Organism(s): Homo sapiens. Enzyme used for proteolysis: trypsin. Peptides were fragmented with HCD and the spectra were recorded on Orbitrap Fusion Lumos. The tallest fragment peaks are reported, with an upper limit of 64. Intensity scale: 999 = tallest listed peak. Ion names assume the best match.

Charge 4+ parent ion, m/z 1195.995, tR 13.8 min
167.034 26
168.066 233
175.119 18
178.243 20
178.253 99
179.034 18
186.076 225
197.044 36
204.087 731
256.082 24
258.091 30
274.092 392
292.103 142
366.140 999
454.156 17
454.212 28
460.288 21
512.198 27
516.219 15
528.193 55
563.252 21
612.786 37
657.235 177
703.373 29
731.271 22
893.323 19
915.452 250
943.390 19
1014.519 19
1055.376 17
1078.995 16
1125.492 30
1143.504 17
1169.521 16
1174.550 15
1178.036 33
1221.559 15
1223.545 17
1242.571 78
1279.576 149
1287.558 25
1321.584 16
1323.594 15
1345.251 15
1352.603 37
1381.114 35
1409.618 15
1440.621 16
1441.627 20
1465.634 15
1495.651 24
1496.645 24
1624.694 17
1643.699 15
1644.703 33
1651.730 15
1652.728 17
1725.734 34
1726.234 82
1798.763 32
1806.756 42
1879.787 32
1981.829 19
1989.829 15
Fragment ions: oxonium HexNAc-2H2O at 168.066 | y1 at 175.119 | oxonium HexNAc-H2O at 186.076 | oxonium HexNAc at 204.087 | oxonium NeuAc-H2O at 274.092 | oxonium NeuAc at 292.103 | oxonium HexHexNAc at 366.140 | y4 at 460.288 | oxonium HexHexNAcFuc at 512.198 | oxonium Hex2HexNAc at 528.193 | oxonium HexHexNAcNeuAc at 657.235 | y6 at 703.373 | y8 at 915.452 | y9 at 1014.519 | y10 at 1174.550 | Y0++ at 1178.036 | Y1++ at 1279.576 | y11 at 1321.584 | Y1+Fuc++ at 1352.603 | Y2++ at 1381.114 | b13 at 1440.621 | b13 isotope at 1441.627 | y13 at 1495.651 | y13 isotope at 1496.645
ID: GLTFQQN[Glycan:HexNAc5Hex6Fuc1NeuAc1]ASSM[Oxidation]C[Carbamidomethyl]VPDQDTAIR with an M+1 precursor [0.90]
Mods: an N-glycan of composition HexNAc5Hex6Fuc1NeuAc1 on N7, oxidation on M11 and carbamidomethylation on C12
Theoretical neutral mass: 4778.9302 Da
Share of listed intensity explained: 77%
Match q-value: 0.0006